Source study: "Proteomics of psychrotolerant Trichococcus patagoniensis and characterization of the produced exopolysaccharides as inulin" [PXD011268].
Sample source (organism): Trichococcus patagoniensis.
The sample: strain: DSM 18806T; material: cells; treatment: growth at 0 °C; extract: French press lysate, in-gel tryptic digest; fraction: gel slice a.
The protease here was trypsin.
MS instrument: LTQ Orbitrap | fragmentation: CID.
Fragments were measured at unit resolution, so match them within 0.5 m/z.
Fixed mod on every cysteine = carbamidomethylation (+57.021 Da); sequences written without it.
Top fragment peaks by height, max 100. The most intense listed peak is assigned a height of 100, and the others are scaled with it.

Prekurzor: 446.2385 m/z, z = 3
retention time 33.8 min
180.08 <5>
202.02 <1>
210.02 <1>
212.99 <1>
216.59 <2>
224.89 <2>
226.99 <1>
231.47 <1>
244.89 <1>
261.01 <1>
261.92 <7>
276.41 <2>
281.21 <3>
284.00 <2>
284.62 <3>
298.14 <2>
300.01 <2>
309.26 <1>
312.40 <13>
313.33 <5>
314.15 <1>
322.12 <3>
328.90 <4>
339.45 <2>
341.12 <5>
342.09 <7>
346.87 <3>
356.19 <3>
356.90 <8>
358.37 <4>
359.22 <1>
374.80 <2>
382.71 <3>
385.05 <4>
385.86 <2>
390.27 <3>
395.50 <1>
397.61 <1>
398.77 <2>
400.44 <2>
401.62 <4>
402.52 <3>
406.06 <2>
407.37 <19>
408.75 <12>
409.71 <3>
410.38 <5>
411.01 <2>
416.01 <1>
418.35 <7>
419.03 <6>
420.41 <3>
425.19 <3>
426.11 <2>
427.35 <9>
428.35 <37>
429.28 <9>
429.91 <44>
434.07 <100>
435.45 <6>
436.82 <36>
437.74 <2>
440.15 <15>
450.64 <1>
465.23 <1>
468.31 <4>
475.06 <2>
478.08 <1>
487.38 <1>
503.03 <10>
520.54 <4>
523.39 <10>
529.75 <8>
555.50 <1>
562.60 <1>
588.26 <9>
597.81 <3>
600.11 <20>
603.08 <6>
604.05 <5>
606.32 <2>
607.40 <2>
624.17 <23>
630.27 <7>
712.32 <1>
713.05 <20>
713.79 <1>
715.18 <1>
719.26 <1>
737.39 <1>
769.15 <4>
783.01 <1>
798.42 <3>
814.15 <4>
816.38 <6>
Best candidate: IM[Oxidation]ELPITSNFR
Chance of being right: 90%
Modifications: oxidation on M2
Mass error: +6.0 ppm
Intensity explained: 25%
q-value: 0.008
Observed mass: 1335.694 Da
Fragment matches:
  624.17 y5
  600.11 b5
  713.05 b6
  407.37 b7 2+
  440.15 precursor-H2O 3+
  312.40 y5 2+
  408.75 y7-H2O 2+
  523.39 y4
  503.03 b4
  814.15 b7
  322.12 y2